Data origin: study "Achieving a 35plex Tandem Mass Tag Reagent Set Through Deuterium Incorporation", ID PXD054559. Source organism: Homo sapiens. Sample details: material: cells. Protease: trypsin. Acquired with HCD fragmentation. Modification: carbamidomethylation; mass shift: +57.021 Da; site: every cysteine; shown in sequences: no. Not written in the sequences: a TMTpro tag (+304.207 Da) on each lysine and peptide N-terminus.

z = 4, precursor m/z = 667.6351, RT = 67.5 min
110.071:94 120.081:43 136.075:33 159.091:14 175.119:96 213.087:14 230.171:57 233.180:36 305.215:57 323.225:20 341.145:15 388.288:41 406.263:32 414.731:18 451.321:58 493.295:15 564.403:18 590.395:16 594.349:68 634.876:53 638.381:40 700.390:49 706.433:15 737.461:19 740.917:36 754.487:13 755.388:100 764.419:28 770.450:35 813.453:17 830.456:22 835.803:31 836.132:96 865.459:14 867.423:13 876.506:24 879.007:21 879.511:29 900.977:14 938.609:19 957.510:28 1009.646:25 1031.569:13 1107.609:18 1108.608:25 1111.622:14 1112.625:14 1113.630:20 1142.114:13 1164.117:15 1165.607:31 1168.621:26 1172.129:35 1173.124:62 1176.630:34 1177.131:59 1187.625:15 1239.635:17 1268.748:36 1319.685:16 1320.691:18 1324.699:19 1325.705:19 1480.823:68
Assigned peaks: 120.08 (Imm-F); 175.12 (y1); 305.22 (whole tag); 341.15 (internal-PDQ); 406.26 (b1); 493.30 (b2); 590.40 (y2-NH3); 594.35 (b5++); 634.88 (y8++); 638.38 (y11+++); 700.39 (b7++); 737.46 (y3-NH3); 740.92 (y10++); 754.49 (y3); 755.39 (b4); 764.42 (b8++); 865.46 (b10++); 900.98 (b11++); 938.61 (y5); 957.51 (b12++); 1009.65 (y6); 1268.75 (y8); 1480.82 (y10)
Suggested sequence: TSFDKPDQMAALFKR
Match confidence: firm
PTMs: only the fixed ones | Precursor mass error: +2.9 ppm | Intensity explained: 43% | Backbone bonds with an ion: 11 of 14 | Protein match: Nck-associated protein 1 (NCKAP1, Q9Y2A7) | Position in protein: 882-896 | Protein's organism: Homo sapiens | Observed mass: 2666.511 Da